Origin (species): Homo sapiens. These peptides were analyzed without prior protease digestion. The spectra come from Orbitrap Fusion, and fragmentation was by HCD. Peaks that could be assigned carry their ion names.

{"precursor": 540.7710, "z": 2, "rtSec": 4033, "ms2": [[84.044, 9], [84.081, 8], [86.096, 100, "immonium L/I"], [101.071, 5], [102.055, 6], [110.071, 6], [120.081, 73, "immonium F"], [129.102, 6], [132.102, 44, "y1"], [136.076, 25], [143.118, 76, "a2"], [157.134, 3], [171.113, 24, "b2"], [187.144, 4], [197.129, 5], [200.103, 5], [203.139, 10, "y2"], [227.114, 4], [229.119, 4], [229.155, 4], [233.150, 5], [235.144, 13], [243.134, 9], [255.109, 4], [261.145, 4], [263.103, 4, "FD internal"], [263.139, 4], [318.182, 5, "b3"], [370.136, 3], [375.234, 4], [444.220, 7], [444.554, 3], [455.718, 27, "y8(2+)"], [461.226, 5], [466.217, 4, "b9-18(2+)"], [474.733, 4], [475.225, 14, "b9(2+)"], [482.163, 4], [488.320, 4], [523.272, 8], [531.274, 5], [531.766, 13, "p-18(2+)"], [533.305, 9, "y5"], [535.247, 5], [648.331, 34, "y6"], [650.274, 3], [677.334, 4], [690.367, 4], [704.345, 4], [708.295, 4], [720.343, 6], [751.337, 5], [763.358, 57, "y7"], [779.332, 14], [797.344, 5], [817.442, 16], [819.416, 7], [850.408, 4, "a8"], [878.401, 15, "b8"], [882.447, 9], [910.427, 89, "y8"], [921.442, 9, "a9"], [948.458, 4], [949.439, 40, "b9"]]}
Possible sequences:
1. GLFDDRSSAI (99%)
Elemental formula: C46H73N13O17
Calculated mass: 1079.5247 Da
Precursor error: +2.5 ppm
Intensity explained: 71%
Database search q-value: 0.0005
Organism: Homo sapiens
Residues the ladder does not order: G1-L2, R6-S8